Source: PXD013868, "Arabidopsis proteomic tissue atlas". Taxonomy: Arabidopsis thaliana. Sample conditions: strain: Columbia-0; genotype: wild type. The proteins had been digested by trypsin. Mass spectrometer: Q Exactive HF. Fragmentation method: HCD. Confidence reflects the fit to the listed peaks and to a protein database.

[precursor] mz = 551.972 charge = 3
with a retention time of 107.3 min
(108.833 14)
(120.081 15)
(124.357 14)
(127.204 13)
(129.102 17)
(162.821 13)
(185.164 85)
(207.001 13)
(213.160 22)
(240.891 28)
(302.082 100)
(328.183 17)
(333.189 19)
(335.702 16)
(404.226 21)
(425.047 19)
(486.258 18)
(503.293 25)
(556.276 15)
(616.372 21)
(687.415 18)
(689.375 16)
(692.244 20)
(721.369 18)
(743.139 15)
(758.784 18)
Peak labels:
- 333.189: y3 +ASR
- 404.226: y4 +A
- 503.293: y5 +V
- 616.372: y6 +L
- 687.415: y7 +A
- 486.258: y9++ +HM[+15.9949]
- 721.369: y13++
- 213.160: b2 +VL
- 328.183: b3 +D
- 335.702: y7-NH3++
- 689.375: y13-CH4SO++
- 185.164: a2
Potential peptides:
* VLDLIEHM[+15.9949]ALVAASR 0.99
Modified residues: oxidation on M8; Chemical formula: C72H124N20O22S; Calculated mass: 1652.8920 Da; Intensity explained: 49%; Bonds covered: 8 of 14; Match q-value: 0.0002